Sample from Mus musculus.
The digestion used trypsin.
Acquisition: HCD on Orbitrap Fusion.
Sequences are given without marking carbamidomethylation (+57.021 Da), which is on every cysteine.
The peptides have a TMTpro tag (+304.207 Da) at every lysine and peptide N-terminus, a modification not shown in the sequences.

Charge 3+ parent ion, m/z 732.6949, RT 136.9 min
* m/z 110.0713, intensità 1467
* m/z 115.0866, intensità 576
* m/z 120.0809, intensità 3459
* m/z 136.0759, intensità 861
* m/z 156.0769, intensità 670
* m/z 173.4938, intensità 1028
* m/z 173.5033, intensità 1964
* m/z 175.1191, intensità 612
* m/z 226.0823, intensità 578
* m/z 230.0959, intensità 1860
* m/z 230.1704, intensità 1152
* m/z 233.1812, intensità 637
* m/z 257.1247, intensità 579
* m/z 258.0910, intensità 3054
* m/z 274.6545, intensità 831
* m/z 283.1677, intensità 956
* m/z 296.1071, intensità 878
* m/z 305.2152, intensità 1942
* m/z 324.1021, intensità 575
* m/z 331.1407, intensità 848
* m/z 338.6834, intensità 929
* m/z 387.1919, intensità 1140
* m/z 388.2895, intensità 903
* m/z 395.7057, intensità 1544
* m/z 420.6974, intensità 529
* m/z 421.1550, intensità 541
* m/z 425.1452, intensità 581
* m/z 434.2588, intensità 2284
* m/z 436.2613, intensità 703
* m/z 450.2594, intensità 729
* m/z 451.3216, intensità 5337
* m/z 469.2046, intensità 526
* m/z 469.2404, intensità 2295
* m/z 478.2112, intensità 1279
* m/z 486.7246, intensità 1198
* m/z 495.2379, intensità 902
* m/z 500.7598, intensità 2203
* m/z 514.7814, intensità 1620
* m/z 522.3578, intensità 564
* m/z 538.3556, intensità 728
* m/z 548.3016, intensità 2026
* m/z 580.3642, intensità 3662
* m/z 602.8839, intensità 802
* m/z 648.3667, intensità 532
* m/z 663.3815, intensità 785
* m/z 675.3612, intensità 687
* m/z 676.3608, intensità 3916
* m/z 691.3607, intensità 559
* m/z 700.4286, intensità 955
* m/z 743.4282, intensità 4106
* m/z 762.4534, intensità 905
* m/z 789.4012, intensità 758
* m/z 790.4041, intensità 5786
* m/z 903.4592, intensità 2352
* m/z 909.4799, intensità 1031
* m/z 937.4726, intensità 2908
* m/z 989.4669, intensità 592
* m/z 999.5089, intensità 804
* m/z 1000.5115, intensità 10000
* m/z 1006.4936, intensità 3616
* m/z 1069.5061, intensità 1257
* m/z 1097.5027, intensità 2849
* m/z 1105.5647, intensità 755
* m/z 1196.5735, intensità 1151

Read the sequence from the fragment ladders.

For precursor m/z 732.6949 and charge 3+: neutral mass 2195.063 Da.

The y ions, taken from the C-terminus, build up from water plus a proton (19.018):
y1 451.3216: +432.3038 = K(+304.21)
y2 580.3642: +129.0426 = E
y3 743.4282: +163.0640 = Y
y4 903.4592: +160.0310 = C(+57.02)
y5 1000.5115: +97.0523 = P
The whole peptide (MH+) lies 1195.56 above the last y ion, matching an unread stretch

The b-ion series, read from the N-terminus, with a start of 1.007 (one proton):
b1 434.2588: +433.2515 = E with the terminal +304.21
b2 548.3016: +114.0428 = N
b3 676.3608: +128.0592 = Q
b4 790.4041: +114.0433 = N
b5 937.4726: +147.0685 = F
b6 1097.5027: +160.0301 = C(+57.02)
b7 1196.5735: +99.0708 = V

Match = ENQNFCVPCYEK, mass (calc.) = 2195.064 Da.

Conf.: 99%
What each peak is: 451.3216 -> y1 +K, 580.3642 -> y2 +E, 743.4282 -> y3 +Y, 903.4592 -> y4 +C, 1000.5115 -> y5 +P, 500.7598 -> y5(2+), 434.2588 -> b1 +E, 548.3016 -> b2 +N, 676.3608 -> b3 +Q, 790.4041 -> b4 +N, 937.4726 -> b5 +F, 1097.5027 -> b6 +C, 1196.5735 -> b7 +V, 648.3667 -> a3, 909.4799 -> a5, 1069.5061 -> a6, 230.0959 -> internal-PC-CO, 258.0910 -> internal-PC, 296.1071 -> internal-CY-CO, 324.1021 -> internal-CY, 421.1550 -> internal-PCY, 120.0809 -> imm(F), 136.0759 -> imm(Y), 305.2152 -> whole tag